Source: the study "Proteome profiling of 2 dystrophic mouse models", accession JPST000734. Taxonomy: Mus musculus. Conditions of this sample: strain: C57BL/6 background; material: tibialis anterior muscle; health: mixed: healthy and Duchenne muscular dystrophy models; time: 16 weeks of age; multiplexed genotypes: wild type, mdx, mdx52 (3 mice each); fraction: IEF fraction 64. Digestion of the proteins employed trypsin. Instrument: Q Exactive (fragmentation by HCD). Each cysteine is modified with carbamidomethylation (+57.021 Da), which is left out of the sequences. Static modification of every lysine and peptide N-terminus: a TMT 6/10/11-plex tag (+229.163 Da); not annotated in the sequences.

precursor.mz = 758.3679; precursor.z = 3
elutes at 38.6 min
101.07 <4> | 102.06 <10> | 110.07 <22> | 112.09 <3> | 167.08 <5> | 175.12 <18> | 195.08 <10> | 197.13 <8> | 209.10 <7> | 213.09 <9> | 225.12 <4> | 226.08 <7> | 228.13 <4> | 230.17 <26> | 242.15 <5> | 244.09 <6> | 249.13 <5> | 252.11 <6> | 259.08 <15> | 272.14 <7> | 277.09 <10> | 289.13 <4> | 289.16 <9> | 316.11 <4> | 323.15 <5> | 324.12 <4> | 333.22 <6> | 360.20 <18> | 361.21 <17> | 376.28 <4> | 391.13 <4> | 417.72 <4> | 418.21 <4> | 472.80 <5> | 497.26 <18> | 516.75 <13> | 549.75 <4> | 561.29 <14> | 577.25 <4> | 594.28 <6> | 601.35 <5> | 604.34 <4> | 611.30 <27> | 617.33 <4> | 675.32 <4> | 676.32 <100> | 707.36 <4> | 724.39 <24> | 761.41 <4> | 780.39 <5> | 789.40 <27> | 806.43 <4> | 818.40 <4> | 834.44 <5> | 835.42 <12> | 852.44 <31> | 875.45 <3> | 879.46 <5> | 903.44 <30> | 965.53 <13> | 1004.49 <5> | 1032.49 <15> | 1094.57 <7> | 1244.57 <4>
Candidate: ME(me)GDLNEM(ox)EIQLNHANR
Assignment confidence: high
Modifications: methylation on E2 and oxidation on M8; Formula: C90[13C]4H154N27[15N]O33S2; Calculated mass: 2272.0779 Da; Error: +1.7 ppm; Explained intensity: 83%; Bonds covered: 15 of 16; Observed mass: 2272.082 Da; Residues whose order the peaks leave open: E2-G3
Labelled peaks:
ion	m/z
immonium Q	101.07
immonium E	102.06
immonium H	110.07
immonium R-NH3	112.09
y1	175.12
internal-HA	209.10
internal-NE-H2O	226.08
internal-LN	228.13
cleaved tag	230.17
internal-IQ	242.15
internal-NE	244.09
y4^2	249.13
internal-NH	252.11
internal-EM(ox)-H2O	259.08
y2-NH3	272.14
internal-EM(ox)	277.09
y2	289.16
internal-E(me)GD	316.11
internal-NHA	323.15
a1	333.22
y3	360.20
b1	361.21
internal-NEM(ox)	391.13
y7-NH3^2	418.21
y4	497.26
b3	561.29
y5-NH3	594.28
y5	611.30
b4	676.32
y6-NH3	707.36
y6	724.39
a5	761.41
b5	789.40
y7-NH3	835.42
y7	852.44
a6	875.45
b6	903.44
y8	965.53
a7	1004.49
b7	1032.49
y9	1094.57
b9-CH4SO	1244.57